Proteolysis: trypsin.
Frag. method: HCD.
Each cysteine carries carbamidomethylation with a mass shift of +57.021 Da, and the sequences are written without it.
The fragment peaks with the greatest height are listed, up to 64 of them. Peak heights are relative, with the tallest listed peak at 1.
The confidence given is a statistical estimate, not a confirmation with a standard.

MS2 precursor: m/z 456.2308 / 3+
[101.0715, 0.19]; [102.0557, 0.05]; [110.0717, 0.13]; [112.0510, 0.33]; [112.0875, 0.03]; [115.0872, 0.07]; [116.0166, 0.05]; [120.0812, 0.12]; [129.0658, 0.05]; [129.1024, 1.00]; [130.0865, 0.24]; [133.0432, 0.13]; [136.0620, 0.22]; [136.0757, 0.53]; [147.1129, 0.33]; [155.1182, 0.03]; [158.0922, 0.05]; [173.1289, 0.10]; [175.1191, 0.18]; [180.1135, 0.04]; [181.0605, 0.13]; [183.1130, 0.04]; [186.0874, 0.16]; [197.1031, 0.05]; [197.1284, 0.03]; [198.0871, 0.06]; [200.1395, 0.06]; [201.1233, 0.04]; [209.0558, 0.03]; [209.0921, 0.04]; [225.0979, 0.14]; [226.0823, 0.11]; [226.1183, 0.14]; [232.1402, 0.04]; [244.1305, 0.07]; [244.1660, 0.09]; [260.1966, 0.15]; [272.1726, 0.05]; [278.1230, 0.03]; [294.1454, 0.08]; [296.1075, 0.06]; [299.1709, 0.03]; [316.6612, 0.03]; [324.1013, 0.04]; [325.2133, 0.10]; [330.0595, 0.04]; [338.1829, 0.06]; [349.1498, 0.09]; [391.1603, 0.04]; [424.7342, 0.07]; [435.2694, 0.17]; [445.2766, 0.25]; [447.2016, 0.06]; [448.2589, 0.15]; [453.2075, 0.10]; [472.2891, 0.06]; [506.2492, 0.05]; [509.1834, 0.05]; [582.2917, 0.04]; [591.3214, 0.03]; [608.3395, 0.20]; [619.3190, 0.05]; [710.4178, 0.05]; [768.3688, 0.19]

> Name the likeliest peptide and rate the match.
QNLDKCYGQIK [99%]

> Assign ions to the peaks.
a1	101.0715
y1-H2O	129.1024
y1-NH3	130.0865
immonium C(cam)	133.0432
immonium Y	136.0757
y1	147.1129
b2-H2O	225.0979
b2-NH3	226.0823
y2	260.1966
int(GQI)	299.1709
b3-H2O	338.1829
int(YGQ)	349.1498
y4	445.2766
b4-H2O	453.2075
y8 2+	506.2492
int(CYGQ)	509.1834
b5-NH3	582.2917
y5	608.3395
y6	768.3688

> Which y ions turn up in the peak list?
y1, y2, y4, y5, y6 and y8.

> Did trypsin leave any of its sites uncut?
Yes: after K5 (1 in all).

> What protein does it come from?
Desmoplakin (DSP, P15924), residues 1095 to 1105.